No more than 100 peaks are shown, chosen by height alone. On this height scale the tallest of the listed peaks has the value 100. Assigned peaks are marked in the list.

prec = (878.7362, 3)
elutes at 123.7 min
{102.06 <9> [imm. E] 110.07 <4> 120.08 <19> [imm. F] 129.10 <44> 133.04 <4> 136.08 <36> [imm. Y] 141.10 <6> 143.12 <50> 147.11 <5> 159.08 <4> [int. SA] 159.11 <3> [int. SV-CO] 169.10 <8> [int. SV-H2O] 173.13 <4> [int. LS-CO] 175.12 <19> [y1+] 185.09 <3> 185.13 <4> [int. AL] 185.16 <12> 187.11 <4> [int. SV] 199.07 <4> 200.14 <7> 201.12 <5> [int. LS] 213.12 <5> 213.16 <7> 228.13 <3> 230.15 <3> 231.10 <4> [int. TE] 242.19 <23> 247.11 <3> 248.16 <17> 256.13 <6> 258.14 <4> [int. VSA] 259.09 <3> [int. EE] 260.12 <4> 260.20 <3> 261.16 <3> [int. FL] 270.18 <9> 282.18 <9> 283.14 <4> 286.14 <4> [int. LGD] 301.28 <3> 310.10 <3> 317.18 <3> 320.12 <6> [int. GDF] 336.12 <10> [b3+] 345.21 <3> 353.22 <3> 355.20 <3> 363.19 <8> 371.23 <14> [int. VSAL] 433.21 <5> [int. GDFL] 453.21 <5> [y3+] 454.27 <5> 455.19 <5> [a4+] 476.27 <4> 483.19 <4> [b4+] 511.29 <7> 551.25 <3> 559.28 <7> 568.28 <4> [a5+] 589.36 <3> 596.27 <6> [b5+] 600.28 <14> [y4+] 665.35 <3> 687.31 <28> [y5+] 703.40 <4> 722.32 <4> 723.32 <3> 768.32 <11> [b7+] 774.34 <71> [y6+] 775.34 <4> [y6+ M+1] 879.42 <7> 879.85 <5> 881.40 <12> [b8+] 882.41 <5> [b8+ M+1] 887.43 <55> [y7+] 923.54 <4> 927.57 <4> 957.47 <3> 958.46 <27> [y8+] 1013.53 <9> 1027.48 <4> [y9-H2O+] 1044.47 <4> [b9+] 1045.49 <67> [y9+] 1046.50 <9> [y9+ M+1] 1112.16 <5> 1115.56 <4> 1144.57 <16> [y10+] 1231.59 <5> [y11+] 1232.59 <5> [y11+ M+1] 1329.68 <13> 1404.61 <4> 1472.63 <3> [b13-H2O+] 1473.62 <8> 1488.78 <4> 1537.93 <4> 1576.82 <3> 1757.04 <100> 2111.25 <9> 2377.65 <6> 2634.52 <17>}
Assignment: YGDFLGDIYTEESVSALSSFYDR, probability 99%
Molecular formula: C119H168N26O42 | Calculated mass: 2633.1809 Da | Share of listed intensity explained: 51% | Measured neutral mass: 2633.187 Da | Order not fixed by the main ion series: Y1-D3, G6-D7, T10-E12, Y21-D22

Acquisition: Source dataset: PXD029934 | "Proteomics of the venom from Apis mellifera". Sample organism: Apis mellifera. Sample conditions: material: crude venom. Proteins were subjected to digestion with trypsin. Instrument used: Q Exactive HF-X.